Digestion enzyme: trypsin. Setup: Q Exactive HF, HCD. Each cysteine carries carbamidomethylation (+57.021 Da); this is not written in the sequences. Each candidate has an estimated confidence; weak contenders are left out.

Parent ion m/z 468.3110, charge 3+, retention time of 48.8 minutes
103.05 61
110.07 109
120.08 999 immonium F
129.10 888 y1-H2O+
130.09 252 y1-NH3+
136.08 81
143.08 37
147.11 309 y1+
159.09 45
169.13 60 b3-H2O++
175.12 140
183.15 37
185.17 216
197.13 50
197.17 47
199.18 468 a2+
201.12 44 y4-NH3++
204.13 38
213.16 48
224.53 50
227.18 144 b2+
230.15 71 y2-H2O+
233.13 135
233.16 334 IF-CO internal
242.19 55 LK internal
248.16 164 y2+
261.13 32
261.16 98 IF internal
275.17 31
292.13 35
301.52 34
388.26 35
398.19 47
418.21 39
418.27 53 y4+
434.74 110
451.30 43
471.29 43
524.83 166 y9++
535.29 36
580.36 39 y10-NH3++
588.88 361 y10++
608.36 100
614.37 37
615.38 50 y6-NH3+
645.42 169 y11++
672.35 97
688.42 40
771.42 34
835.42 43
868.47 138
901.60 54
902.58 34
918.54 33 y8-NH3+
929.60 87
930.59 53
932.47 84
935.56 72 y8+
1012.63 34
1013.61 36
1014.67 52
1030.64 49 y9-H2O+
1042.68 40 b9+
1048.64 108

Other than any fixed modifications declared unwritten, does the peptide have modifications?
Modifications to report: none.

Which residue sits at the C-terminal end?
K (lysine).

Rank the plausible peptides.
ILKIFRITGLTK (confidence 99%)

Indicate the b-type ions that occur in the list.
b2 and b9.